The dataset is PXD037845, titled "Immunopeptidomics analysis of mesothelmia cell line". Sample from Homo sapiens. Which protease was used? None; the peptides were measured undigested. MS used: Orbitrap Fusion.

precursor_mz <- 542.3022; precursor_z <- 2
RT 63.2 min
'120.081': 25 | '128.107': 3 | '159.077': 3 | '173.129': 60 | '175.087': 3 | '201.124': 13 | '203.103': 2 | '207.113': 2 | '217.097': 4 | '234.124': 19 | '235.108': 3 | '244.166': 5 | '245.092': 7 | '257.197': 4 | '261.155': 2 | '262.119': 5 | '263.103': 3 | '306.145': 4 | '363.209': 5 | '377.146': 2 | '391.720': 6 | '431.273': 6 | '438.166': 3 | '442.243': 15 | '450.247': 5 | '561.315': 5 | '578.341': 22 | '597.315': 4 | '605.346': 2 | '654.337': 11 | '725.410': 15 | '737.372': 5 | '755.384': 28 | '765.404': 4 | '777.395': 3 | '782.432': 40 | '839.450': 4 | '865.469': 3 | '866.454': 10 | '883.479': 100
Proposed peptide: SITGFFQRK
Estimated probability: 0.99
PTMs: none | Monoisotopic mass: 1082.5873 Da | Explained intensity: 72% | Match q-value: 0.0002 | Protein's organism: Homo sapiens | Observed mass: 1082.590 Da
Marked peaks: y3+ +QRK at 431.273 | y4+ +F at 578.341 | y5+ +F at 725.410 | y5++ at 363.209 | y6+ +G at 782.432 | y6++ at 391.720 | y7+ +T at 883.479 | y7++ at 442.243 | b2+ +SI at 201.124 | y4-NH3+ at 561.315 | y6-NH3+ at 765.404 | y7-H2O+ at 865.469 | y7-NH3+ at 866.454 | a2+ at 173.129 | int(TG) at 159.077 | int(TGF) at 306.145 | imm(F) at 120.081